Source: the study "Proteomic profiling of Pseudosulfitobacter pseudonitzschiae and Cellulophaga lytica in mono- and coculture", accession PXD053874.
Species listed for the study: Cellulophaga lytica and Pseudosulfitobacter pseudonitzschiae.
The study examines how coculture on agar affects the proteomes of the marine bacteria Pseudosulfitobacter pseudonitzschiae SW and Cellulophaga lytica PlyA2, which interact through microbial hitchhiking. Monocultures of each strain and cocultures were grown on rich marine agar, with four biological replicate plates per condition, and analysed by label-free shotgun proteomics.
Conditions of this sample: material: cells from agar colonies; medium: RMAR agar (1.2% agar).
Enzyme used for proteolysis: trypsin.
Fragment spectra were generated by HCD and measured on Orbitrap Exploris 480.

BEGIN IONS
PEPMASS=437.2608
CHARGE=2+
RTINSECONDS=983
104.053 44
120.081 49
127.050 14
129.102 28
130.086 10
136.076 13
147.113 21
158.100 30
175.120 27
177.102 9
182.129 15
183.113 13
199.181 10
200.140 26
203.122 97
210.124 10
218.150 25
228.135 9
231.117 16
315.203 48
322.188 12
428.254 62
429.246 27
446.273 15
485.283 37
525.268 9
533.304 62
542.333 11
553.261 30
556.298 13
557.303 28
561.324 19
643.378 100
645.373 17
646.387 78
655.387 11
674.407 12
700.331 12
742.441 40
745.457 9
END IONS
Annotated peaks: 175.120 [y1 +R] | 446.273 [y4 +GTL] | 533.304 [y5 +S] | 646.387 [y6 +I] | 745.457 [y7 +V] | 228.135 [b2 +QV] | 428.254 [b4 +IS] | 429.246 [y4-NH3] | 210.124 [b2-H2O] | 200.140 [a2]
Suggested sequence: QVISGTLR - very strong
Mods: none
Monoisotopic mass: 872.5080 Da
Mass error: -1.1 ppm
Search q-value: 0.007
Source protein: DUF4835 domain-containing protein (Celly_3290, F0RF90)
Residues the ladder does not order: G5-L7